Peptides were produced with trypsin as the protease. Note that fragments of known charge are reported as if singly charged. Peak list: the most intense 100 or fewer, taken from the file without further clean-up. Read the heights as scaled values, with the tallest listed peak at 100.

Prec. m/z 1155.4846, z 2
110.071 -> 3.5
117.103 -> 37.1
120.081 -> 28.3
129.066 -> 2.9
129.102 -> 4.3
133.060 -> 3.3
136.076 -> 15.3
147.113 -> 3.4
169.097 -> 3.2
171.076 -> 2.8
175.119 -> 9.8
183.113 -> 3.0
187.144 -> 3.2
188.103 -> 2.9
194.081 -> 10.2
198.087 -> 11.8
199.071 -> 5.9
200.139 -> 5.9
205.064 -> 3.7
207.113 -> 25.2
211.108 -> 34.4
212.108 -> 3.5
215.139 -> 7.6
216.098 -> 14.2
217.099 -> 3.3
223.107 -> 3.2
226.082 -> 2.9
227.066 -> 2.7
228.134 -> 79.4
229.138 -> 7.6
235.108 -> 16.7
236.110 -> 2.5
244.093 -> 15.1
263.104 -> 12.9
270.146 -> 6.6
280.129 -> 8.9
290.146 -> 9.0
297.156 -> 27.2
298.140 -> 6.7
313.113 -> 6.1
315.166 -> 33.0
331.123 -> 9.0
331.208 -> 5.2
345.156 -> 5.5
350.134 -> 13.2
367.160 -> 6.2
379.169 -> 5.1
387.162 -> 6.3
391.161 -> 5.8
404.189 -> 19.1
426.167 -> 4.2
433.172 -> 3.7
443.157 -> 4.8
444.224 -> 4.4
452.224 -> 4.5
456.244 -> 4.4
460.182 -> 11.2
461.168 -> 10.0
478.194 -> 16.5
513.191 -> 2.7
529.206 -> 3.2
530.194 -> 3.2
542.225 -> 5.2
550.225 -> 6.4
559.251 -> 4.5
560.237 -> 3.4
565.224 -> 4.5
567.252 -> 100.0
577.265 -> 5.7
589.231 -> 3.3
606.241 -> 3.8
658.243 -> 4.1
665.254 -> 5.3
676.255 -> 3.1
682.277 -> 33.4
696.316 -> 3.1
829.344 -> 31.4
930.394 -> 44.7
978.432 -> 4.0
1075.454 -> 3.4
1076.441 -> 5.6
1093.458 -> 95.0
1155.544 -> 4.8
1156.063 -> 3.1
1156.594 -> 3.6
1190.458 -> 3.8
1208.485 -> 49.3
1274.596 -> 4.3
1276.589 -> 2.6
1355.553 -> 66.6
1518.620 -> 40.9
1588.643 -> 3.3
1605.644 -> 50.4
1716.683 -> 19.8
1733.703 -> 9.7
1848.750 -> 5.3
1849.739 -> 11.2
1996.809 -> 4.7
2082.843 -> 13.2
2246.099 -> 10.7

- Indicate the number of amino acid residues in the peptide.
  It contains 18 residues.

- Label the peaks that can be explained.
  120.08 immonium F, 136.08 immonium Y, 188.10 internal QS-CO, 198.09 internal QS-H2O, 200.14 a2, 207.11 internal SF-CO, 211.11 b2-NH3, 212.11 b2-NH3 isotope, 216.10 internal QS, 217.10 internal SF-H2O, 228.13 b2, 229.14 b2 isotope, 235.11 internal SF, 236.11 internal SF isotope, 244.09 internal DQ, 263.10 internal FD, 290.15 y2, 297.16 b3-H2O, 298.14 b3-NH3, 313.11 internal DQS-H2O, 315.17 b3, 331.12 internal DQS, 350.13 internal SFD, 387.16 y3-NH3, 391.16 internal FDQ, 404.19 y3, 426.17 internal YFD, 444.22 b4-H2O, 478.19 internal QSFD, 550.23 y4-NH3, 559.25 b5-H2O, 560.24 b5-NH3, 567.25 y4, 577.27 b5, 589.23 internal YFDY, 665.25 y5-NH3, 682.28 y5, 829.34 y6, 930.39 y7, 1075.45 y8-H2O, 1076.44 y8-NH3, 1093.46 y8, 1208.49 y9, 1355.55 y10, 1518.62 y11, 1605.64 y12, 1716.68 y13-NH3, 1733.70 y13, 1848.75 y14, 1849.74 y14 isotope, 2082.84 y16

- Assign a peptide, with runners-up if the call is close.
  VQSFDQSYFDYTFDYNRD (99%)

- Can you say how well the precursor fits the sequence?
  Theoretical m/z = 1155.4847, thus error = -0.1 ppm.